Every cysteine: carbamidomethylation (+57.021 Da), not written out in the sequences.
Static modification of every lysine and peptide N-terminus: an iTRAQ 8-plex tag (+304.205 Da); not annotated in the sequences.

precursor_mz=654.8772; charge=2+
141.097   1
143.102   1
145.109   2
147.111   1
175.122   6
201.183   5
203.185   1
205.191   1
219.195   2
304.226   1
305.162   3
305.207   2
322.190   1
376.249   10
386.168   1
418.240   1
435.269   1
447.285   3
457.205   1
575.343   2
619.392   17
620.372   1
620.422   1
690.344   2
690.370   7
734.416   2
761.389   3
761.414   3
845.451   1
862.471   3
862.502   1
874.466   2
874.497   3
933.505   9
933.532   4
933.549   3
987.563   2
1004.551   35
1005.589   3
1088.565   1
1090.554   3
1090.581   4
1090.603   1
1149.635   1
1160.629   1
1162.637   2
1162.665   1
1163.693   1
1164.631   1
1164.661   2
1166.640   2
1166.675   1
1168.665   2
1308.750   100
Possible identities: {"AAQDALLFR": "confident, 99%"}
Modified residues: only the fixed ones
Molecular formula: C52[13C]7H97N16[15N]O16
Intensity explained: 64%
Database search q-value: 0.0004
Explained peaks: y(1) at 175.122, y(2)-NH3 at 305.162, y(2) at 322.190, b(1) at 376.249, int. AQDA at 386.168, y(3)-NH3 at 418.240, y(3) at 435.269, b(2) at 447.285, b(3) at 575.343, y(5) at 619.392, b(4) at 690.370, y(6) at 734.416, b(5) at 761.414, y(7)-NH3 at 845.451, y(7) at 862.471, b(6) at 874.497, y(8) at 933.505, b(7) at 987.563, precursor at 1308.750

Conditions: The sample material stems from Arachis hypogaea. Sample details: run type: fraction series; material: shell; extract: high-pH reversed-phase peptide fraction; itraq channels: mixed treatment conditions. The digesting enzyme was trypsin. Recorded on TripleTOF 5600.